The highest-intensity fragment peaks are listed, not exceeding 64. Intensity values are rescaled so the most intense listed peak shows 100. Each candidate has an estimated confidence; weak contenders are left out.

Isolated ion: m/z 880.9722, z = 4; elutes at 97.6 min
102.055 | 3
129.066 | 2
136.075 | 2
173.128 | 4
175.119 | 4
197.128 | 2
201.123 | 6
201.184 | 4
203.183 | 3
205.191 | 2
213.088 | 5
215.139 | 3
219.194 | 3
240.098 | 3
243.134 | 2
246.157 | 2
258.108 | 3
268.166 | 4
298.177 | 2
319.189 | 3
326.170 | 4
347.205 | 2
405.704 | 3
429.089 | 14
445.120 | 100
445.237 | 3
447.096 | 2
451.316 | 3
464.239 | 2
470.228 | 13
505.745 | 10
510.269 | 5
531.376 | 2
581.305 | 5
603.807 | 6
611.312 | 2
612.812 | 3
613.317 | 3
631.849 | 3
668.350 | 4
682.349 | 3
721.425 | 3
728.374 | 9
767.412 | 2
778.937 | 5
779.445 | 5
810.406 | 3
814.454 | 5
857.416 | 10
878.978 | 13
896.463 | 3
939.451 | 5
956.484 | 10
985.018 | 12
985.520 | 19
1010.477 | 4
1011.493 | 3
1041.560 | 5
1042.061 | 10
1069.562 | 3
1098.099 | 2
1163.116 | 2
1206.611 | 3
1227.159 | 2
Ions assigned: 175.119 y(1) +R, 246.157 y(2) +A, 347.205 y(3) +T, 510.269 y(4) +Y, 581.305 y(5) +A, 728.374 y(6) +F, 857.416 y(7) +E, 956.484 y(8) +V, 1069.562 y(9) +L, 668.350 b(3) +[+304.2054]-SFE, 767.412 b(4) +V, 896.463 b(5) +E, 721.425 b(7)++ +LK[+304.2054], 778.937 b(8)++ +D, 814.454 b(9)++ +A, 878.978 b(10)++ +E, 985.018 b(12)++ +PD, 1041.560 b(13)++ +I, 1098.099 b(14)++ +I, 939.451 y(8)-NH3, 470.228 y(8)-NH3++, 326.170 int. PDI, 102.055 imm(E), 136.075 imm(Y), 779.445 b(8)++ M+1, 985.520 b(12)++ M+1, 1042.061 b(13)++ M+1
Shortlist:
1. [+304.2054]-SFEVELK[+304.2054]DAEPDIIEQLVEFAYTAR, 0.99
Elemental formula: C146[13C]14H250N36[15N]2O50; Monoisotopic mass: 3519.8598 Da; Error: -0.0 ppm; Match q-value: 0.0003; Measured neutral mass: 3519.860 Da

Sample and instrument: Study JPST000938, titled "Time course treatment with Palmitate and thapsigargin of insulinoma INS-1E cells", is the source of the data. Sample origin: Rattus rattus. Digestion protease: trypsin. MS/MS on LTQ Orbitrap Velos, fragmentation by HCD.